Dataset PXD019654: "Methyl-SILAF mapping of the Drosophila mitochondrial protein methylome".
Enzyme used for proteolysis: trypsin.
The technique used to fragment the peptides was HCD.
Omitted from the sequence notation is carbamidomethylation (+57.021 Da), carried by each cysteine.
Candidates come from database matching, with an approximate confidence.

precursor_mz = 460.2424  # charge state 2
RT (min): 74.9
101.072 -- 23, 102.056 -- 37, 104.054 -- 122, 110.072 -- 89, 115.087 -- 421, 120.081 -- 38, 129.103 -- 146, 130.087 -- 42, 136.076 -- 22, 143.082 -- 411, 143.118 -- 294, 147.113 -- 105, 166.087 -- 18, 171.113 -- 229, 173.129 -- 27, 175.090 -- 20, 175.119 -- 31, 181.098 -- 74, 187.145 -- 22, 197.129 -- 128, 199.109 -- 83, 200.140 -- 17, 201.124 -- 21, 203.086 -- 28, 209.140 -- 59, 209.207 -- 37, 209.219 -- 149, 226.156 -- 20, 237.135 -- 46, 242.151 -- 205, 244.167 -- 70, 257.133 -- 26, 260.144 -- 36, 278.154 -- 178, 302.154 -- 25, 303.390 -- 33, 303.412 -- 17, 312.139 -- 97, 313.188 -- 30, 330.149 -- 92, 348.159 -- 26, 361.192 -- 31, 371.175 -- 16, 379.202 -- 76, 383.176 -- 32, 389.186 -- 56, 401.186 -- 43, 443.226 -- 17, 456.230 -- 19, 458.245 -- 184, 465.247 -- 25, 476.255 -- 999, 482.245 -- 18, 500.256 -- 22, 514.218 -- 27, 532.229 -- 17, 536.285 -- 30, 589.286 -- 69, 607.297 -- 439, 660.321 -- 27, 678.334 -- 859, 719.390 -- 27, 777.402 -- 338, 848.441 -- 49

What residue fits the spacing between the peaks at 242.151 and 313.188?
Gap of 71.037 observed, consistent with residue mass 71.037 for alanine (A).

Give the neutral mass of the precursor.
Mass (neutral) 918.470 Da, computed as (m/z − 1.00728) × 2.

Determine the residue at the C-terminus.
That is lysine (K).

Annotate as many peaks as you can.
m/z 147.113: y1 +K
m/z 278.154: y2 +M
m/z 379.202: y3 +T
m/z 476.255: y4 +P
m/z 607.297: y5 +M
m/z 678.334: y6 +A
m/z 777.402: y7 +V
m/z 848.441: y8 +A
m/z 143.082: b2 +AA
m/z 242.151: b3 +V
m/z 313.188: b4 +A
m/z 129.103: y1-H2O
m/z 130.087: y1-NH3
m/z 260.144: y2-H2O
m/z 361.192: y3-H2O
m/z 458.245: y4-H2O
m/z 589.286: y5-H2O
m/z 660.321: y6-H2O
m/z 115.087: a2
m/z 143.118: int. AV-CO
m/z 171.113: int. AV
m/z 175.090: int. AM-CO
m/z 181.098: int. PT-H2O
m/z 199.109: int. PT
m/z 203.086: int. AM
m/z 302.154: int. VAM
m/z 312.139: int. MPT-H2O
m/z 330.149: int. MPT
m/z 401.186: int. AMPT
m/z 104.054: immonium M

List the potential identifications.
{"AAVAMPTMK": 0.99}

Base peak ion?
m/z 476.255: y4, the last 4 residues (PTMK), charge 1+.